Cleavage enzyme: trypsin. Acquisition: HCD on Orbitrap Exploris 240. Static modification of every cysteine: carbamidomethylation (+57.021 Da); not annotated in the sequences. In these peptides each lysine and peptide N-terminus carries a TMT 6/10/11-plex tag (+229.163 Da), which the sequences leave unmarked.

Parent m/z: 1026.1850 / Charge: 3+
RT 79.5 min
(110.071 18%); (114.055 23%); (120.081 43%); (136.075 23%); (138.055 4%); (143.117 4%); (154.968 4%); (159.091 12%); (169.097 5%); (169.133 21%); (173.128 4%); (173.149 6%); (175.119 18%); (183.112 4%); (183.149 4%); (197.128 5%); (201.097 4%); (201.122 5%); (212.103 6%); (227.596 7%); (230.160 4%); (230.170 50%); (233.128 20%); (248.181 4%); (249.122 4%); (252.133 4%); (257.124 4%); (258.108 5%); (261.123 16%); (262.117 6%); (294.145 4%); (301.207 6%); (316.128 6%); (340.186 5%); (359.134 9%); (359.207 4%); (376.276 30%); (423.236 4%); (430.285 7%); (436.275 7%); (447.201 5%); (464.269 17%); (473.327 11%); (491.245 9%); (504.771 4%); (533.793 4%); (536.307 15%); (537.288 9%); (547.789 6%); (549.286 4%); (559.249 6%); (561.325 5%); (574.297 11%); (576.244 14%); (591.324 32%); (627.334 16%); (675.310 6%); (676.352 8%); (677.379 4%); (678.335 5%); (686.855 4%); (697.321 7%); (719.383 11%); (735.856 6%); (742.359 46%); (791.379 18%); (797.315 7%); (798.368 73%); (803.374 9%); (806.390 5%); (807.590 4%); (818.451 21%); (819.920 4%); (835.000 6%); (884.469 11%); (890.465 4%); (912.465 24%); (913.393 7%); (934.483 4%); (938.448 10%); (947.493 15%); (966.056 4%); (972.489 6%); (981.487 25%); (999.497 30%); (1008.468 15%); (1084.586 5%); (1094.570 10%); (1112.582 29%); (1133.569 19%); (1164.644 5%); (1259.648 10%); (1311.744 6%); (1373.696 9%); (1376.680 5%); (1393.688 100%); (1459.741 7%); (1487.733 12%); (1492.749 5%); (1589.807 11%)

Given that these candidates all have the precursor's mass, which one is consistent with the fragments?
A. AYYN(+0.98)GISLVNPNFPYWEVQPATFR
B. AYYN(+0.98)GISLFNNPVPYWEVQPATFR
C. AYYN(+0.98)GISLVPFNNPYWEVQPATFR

Choice B (AYYN(+0.98)GISLFNNPVPYWEVQPATFR). b and y ions matched: 15 for A, 20 for B and 15 for C.

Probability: 99%
Explained peaks: 1393.688 [y11], 230.170 [tag ion], 742.359 [b4], 120.081 [immonium F], 591.324 [y5], 999.497 [b7], 1112.582 [b8], 981.487 [b7-H2O], 912.465 [b6], 136.075 [immonium Y], 169.133 [int PV-CO], 818.451 [y7], 233.128 [int PY-CO], 1133.569 [y9], 175.119 [y1], 464.269 [b2], 627.334 [b3], 261.123 [int PY], 947.493 [y8], 576.244 [int PYWE], 159.091 [immonium W], 1487.733 [b11], 719.383 [y6], 1589.807 [y13], 574.297 [y5-NH3], 884.469 [a6], 1094.570 [b8-H2O], 1259.648 [b9], 803.374 [int PYWEVQ], 1373.696 [b10], 436.275 [a2], 1459.741 [a11], 316.128 [int WE], 675.310 [int PYWEV], 301.207 [b1], 262.117 [int FN], 212.103 [int NP], 197.128 [int PV], 447.201 [int PYW], 169.097 [int PA], 1084.586 [a8], 1492.749 [y12], 201.122 [int IS], 249.122 [int TF], 183.112 [int IS-H2O], 173.128 [int IS-CO], 423.236 [y3]